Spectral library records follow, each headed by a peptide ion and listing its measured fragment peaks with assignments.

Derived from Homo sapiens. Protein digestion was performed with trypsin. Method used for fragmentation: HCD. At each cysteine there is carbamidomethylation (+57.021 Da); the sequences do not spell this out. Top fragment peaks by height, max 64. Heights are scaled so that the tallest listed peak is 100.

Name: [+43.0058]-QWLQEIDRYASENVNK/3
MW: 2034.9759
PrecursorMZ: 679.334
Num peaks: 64
101.071 37 immonium Q
104.053 14
120.081 50
129.066 16
129.102 57 y1-H2O
130.065 18
130.086 15 y1-NH3
136.076 18 immonium Y
144.077 47 a1
147.113 30 y1
159.091 35 immonium W
172.071 100 b1
183.076 11
183.149 14
185.165 11
197.129 8
198.127 9
200.103 31
211.144 13
213.160 12
215.139 10
226.118 21
237.123 13
242.149 9 int(LQ)
244.129 17 y2-NH3
261.156 54 y2
272.176 13
294.181 14
299.171 11
313.128 13
324.097 12
341.124 38 b2-NH3
358.150 28 b2
360.225 9 y3
426.213 18
454.207 9 b3-NH3
465.246 14
474.269 12 y4
573.816 22
578.330 11
598.289 11 y10 2+
637.311 12
654.830 13 y11 2+
658.993 11
659.329 15
690.341 19 y6
719.351 26 y12 2+
742.340 9
761.376 10 y7
774.372 9 y13-H2O 2+
774.870 30 y13-NH3 2+
783.380 50 y13 2+
807.423 21
821.427 16
837.418 19
839.924 32 y14 2+
855.421 10
918.465 9
924.449 11 y8
932.963 51 y15 2+
936.488 23
968.530 10
1170.558 12
1208.584 8
Posterior probability: 99%

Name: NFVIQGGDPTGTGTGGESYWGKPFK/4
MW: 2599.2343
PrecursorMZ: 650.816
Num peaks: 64
115.050 4 int(GG)
120.081 34 immonium F
129.103 13 y1-H2O
130.066 16
130.087 5 y1-NH3
131.118 5
136.076 14 immonium Y
147.113 9 y1
159.077 4 int(TG)
159.092 15 immonium W
171.113 10 int(PT-CO)
172.076 7
175.087 12
185.165 14 int(VI-CO)
186.124 4 int(GK)
198.088 4
199.108 7 int(PT)
213.160 6 int(VI)
217.098 20
217.133 11 int(PF-CO)
223.108 6
225.124 6
230.078 6 int(GGD)
234.124 83 a2
238.119 4
242.150 13 int(IQ)
245.093 9 b2-NH3
245.129 10 int(PF)
256.148 5
262.119 55 b2
263.119 7
294.182 9 y2
295.105 5
302.150 20
316.166 4
333.193 4 a3
339.167 4
340.126 20
341.107 7
343.178 16 b3-H2O
344.160 15 b3-NH3
358.137 15 int(QGGD)
361.188 100 b3
372.204 7 int(WGK)
373.226 8 y3-H2O
391.235 69 y3
410.169 5
471.224 8
474.272 9 b4
497.238 4
519.330 5 y4
542.222 4
558.343 4
576.352 29 y5
707.347 6 y13 2+
740.318 4
762.432 30 y6
786.381 7 y15 2+
841.896 7
876.428 4 y17-H2O 2+
925.496 7 y7
1012.527 13 y8
1198.594 4 y10
1255.617 8 y11
Posterior probability: 99%

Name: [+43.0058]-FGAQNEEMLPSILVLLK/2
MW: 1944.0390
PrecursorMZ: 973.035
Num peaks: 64
101.071 14 immonium Q
120.081 21 immonium F
129.066 9 int(GA)
129.102 13 y1-H2O
130.086 7 y1-NH3
136.076 10
147.113 18 y1
163.086 8 a1
191.081 11 b1
200.103 8 int(AQ)
205.097 11
226.083 8 int(NE-H2O)
243.108 8 int(QN)
244.092 10 int(NE)
244.165 6
248.103 42 b2
256.166 6
257.124 11 int(GAQ)
260.197 12 y2
270.181 9
276.134 7
280.166 6 int(LPS-H2O)
282.146 7
298.176 7 int(LPS)
300.155 8
319.140 24 b3
341.220 9
355.123 7 int(NEE-H2O)
359.102 7
373.134 9 int(NEE)
373.281 18 y3
404.193 9
411.261 11 int(LPSI)
472.186 6
472.349 12 y4
483.182 6
484.170 10
498.215 6
500.211 9
501.199 8
510.330 13 int(PSILV)
561.240 7 b5
585.434 12 y5
612.227 9
615.208 5
623.414 16 int(PSILVL)
629.244 10
643.268 8
647.279 10
673.254 8 b6-NH3
690.284 18 b6
736.504 9
760.290 6
818.326 9
819.323 12 b7
882.603 100 y8
947.005 6
995.686 32 y9
1015.596 7
1126.732 24 y10
1128.716 7
1255.773 22 y11
1384.813 10 y12
1498.849 11 y13
Posterior probability: 99%